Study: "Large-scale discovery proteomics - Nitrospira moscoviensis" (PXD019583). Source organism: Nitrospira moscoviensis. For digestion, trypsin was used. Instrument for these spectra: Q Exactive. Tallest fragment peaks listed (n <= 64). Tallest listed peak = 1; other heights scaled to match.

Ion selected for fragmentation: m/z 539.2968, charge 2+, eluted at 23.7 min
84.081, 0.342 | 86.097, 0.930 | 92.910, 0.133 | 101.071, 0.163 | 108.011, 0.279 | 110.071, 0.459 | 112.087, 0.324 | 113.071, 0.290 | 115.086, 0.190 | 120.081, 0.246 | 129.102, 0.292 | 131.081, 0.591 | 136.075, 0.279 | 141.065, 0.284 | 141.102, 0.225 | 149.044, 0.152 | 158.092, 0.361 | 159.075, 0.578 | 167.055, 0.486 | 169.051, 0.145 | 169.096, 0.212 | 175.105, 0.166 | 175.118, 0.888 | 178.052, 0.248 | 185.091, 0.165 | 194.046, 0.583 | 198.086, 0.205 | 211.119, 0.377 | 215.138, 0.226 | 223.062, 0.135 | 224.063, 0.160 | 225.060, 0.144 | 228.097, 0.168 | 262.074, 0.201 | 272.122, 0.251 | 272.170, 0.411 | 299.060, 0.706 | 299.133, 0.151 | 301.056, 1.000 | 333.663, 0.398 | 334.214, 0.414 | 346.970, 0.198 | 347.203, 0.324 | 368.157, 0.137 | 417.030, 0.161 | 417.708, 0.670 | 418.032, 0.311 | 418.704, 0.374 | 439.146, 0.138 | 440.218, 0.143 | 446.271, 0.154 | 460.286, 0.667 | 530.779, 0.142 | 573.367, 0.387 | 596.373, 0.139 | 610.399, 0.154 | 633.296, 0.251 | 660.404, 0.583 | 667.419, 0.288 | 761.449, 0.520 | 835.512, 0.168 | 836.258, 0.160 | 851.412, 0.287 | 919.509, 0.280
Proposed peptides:
1) ASGTTSIIATR | very strong, 99%
PTMs: none
Monoisotopic mass: 1076.5826 Da
Precursor mass error: -3.3 ppm
Cleavages seen: 7 of 10
Protein match: DUF5666 domain-containing protein (NITMOv2_1017, A0A0K2G9C1)
Location: 374-384
Species: Nitrospira moscoviensis
Order taken from the database: A1-S2, G3-T4, A9-T10
Matched peaks:
84.081, 0.342 ? | 86.097, 0.930 imm. L/I | 92.910, 0.133 ? | 101.071, 0.163 ? | 108.011, 0.279 ? | 110.071, 0.459 ? | 112.087, 0.324 imm. R-NH3 | 113.071, 0.290 ? | 115.086, 0.190 ? | 120.081, 0.246 ? | 129.102, 0.292 ? | 131.081, 0.591 a2 | 136.075, 0.279 ? | 141.065, 0.284 b2-H2O | 141.102, 0.225 ? | 149.044, 0.152 ? | 158.092, 0.361 y1-NH3 | 159.075, 0.578 b2 | 167.055, 0.486 ? | 169.051, 0.145 ? | 169.096, 0.212 ? | 175.105, 0.166 ? | 175.118, 0.888 y1 | 178.052, 0.248 ? | 185.091, 0.165 ? | 194.046, 0.583 ? | 198.086, 0.205 b3-H2O | 211.119, 0.377 ? | 215.138, 0.226 ? | 223.062, 0.135 ? | 224.063, 0.160 ? | 225.060, 0.144 ? | 228.097, 0.168 ? | 262.074, 0.201 ? | 272.122, 0.251 ? | 272.170, 0.411 ? | 299.060, 0.706 ? | 299.133, 0.151 b4-H2O | 301.056, 1.000 ? | 333.663, 0.398 ? | 334.214, 0.414 ? | 346.970, 0.198 ? | 347.203, 0.324 y3 | 368.157, 0.137 ? | 417.030, 0.161 ? | 417.708, 0.670 ? | 418.032, 0.311 ? | 418.704, 0.374 ? | 439.146, 0.138 ? | 440.218, 0.143 ? | 446.271, 0.154 ? | 460.286, 0.667 y4 | 530.779, 0.142 precursor-NH3²⁺ | 573.367, 0.387 y5 | 596.373, 0.139 ? | 610.399, 0.154 ? | 633.296, 0.251 ? | 660.404, 0.583 y6 | 667.419, 0.288 ? | 761.449, 0.520 y7 | 835.512, 0.168 ? | 836.258, 0.160 ? | 851.412, 0.287 ? | 919.509, 0.280 y9